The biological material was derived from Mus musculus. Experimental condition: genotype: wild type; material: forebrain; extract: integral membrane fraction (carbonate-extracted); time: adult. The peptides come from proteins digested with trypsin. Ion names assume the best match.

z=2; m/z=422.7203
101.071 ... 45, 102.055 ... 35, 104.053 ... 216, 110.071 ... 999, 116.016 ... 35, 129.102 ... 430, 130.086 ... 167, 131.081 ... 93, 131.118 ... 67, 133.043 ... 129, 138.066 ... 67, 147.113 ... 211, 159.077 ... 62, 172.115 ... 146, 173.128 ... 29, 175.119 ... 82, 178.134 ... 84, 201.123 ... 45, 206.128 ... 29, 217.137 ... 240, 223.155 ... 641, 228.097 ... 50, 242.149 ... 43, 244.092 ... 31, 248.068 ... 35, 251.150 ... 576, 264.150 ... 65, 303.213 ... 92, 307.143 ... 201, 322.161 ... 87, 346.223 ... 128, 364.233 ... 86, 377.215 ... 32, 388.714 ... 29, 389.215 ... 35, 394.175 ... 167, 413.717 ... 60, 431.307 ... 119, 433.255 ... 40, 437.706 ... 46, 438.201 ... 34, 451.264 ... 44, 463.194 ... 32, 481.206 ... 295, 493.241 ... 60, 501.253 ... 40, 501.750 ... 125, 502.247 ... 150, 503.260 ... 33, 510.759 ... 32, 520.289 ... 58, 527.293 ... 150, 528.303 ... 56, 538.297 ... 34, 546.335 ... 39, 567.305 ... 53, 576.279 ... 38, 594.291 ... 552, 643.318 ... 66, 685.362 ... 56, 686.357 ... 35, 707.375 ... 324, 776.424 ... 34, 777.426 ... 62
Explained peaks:
147.113 → y1 +K
307.143 → y2 +C[Carbamidomethyl]
394.175 → y3 +S
481.206 → y4 +S
594.291 → y5 +I
707.375 → y6 +L
251.150 → b2 +HL
364.233 → b3 +I
451.264 → b4 +S
538.297 → b5 +S
129.102 → y1-H2O
130.086 → y1-NH3
463.194 → y4-H2O
576.279 → y5-H2O
346.223 → b3-H2O
433.255 → b4-H2O
520.289 → b5-H2O
223.155 → a2
413.717 → p-H2O²⁺
173.128 → IS-CO internal
201.123 → IS internal
248.068 → SC[Carbamidomethyl] internal
110.071 → Imm-H
133.043 → Imm-C(cam)
Candidates: {"HLISSC[Carbamidomethyl]K": "99%"}
Modified residues: carbamidomethylation on C6
Chemical formula: C35H61N11O11S
Calculated monoisotopic mass: 843.4273 Da
Share of listed intensity explained: 65%
Cleavages seen: 6 of 6
Protein match: Sorbin and SH3 domain-containing protein 2 (Sorbs2, Q3UTJ2)
Taxon: Mus musculus
Measured neutral mass: 843.426 Da
Residues the ladder does not order: none